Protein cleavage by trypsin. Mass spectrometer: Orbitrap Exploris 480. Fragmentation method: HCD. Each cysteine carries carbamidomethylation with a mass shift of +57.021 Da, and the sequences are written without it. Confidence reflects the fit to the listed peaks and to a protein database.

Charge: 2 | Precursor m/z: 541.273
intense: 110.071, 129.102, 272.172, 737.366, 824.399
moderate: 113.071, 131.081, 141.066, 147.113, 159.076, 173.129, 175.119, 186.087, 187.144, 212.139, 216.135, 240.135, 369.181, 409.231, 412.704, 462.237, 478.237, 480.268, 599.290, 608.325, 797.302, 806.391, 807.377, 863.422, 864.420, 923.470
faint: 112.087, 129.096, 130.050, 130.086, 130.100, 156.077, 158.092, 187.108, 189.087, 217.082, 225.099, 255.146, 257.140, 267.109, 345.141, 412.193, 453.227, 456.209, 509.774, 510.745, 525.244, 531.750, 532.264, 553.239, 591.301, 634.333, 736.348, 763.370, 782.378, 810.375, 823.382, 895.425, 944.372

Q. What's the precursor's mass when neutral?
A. Subtract 1.00728 from the m/z and multiply the result by 2: 1080.531 Da.

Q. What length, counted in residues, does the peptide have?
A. Its length is 10 residues.

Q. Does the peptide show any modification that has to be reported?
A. None to report.

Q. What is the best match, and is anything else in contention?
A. GTVSEQAHPR
Confidence: near certain

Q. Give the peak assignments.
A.
824.399,y7+
272.172,y2+
110.071,imm H
737.366,y6+
608.325,y5+
240.135,b3-H2O+
480.268,y4+
409.231,y3+
175.119,y1+
159.076,b2+
412.704,y7++
923.470,y8+
131.081,a2+
807.377,y7-NH3+
141.066,b2-H2O+
806.391,y7-H2O+
462.237,y8++
217.082,int. SE
112.087,imm R-NH3
591.301,y5-NH3+
255.146,y2-NH3+
782.378,a8+
187.108,int. VS
532.264,precursor-H2O++
810.375,b8+
345.141,int. SEQ
189.087,int. SE-CO
456.209,b5-H2O+
158.092,y1-NH3+